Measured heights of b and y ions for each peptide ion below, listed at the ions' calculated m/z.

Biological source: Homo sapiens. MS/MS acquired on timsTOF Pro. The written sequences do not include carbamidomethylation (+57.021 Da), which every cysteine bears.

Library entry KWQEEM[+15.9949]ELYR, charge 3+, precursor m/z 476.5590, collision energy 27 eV
338.182 | 327 = y2
424.684 | 999 = b6++
443.240 | 192 = b3
451.266 | 559 = y3
572.283 | 525 = b4
580.309 | 638 = y4
701.325 | 446 = b5
856.387 | 463 = y6

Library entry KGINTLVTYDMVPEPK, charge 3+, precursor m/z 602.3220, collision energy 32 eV
244.166 | 675 = y2
363.729 | 999 = b7++
373.208 | 243 = y3
413.251 | 432 = b4
470.261 | 675 = y4
514.298 | 432 = b5
569.329 | 383 = y5
627.382 | 437 = b6
700.370 | 723 = y6
726.451 | 481 = b7
815.397 | 626 = y7
827.499 | 421 = b8
978.460 | 475 = y8
990.562 | 470 = b9
1079.508 | 335 = y9
1105.589 | 524 = b10
1236.629 | 400 = b11

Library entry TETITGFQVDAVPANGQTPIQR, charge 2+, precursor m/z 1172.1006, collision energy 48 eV
231.098 | 959 = b2
332.145 | 999 = b3
445.229 | 580 = b4
513.314 | 763 = y4
546.277 | 351 = b5
603.298 | 661 = b6
614.362 | 547 = y5
799.442 | 526 = y7
878.425 | 398 = b8
913.485 | 439 = y8
977.494 | 466 = b9
984.522 | 574 = y9
1081.575 | 817 = y10
1092.521 | 830 = b10
1163.558 | 331 = b11
1180.643 | 398 = y11
1251.680 | 277 = y12
1262.626 | 601 = b12
1366.707 | 446 = y13
1465.776 | 459 = y14
1593.834 | 486 = y15

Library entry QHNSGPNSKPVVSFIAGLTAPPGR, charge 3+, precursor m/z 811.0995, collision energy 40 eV
426.246 | 433 = y4
497.283 | 367 = y5
524.252 | 588 = b10++
598.331 | 749 = y6
621.274 | 911 = b6
623.320 | 845 = b12++
666.836 | 786 = b13++
711.415 | 816 = y7
735.317 | 367 = b7
740.371 | 727 = b14++
768.436 | 911 = y8
796.913 | 970 = b15++
822.349 | 536 = b8
832.431 | 999 = b16++
839.473 | 852 = y9
860.942 | 742 = b17++
950.444 | 448 = b9
952.557 | 654 = y10
968.008 | 309 = b19++
1099.626 | 404 = y11
1186.658 | 492 = y12

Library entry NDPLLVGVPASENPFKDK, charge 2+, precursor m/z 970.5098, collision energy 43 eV
327.130 | 537 = b3
537.303 | 355 = y4
553.298 | 697 = b5
634.356 | 389 = y5
652.366 | 329 = b6
709.388 | 825 = b7
748.399 | 396 = y6
808.456 | 309 = b8
964.473 | 999 = y8
1132.563 | 530 = y10
1231.632 | 349 = y11
1288.653 | 282 = y12
1500.806 | 597 = y14

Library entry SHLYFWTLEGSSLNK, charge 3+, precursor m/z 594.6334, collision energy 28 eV
261.156 | 749 = y2
501.246 | 757 = b4
548.304 | 507 = y5
589.287 | 265 = b9++
605.325 | 523 = y6
648.314 | 874 = b5
734.368 | 999 = y7
818.394 | 773 = b14++
834.393 | 663 = b6
847.452 | 148 = y8
935.441 | 421 = b7
948.500 | 905 = y9
1048.525 | 554 = b8

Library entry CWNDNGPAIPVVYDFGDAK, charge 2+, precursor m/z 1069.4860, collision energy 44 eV
537.267 | 624 = y5
576.187 | 570 = b4
652.294 | 679 = y6
690.230 | 250 = b5
747.252 | 484 = b6
815.357 | 429 = y7
914.425 | 86 = y8
915.341 | 398 = b8
1028.425 | 999 = b9
1110.547 | 671 = y10
1391.721 | 304 = y13
1448.742 | 421 = y14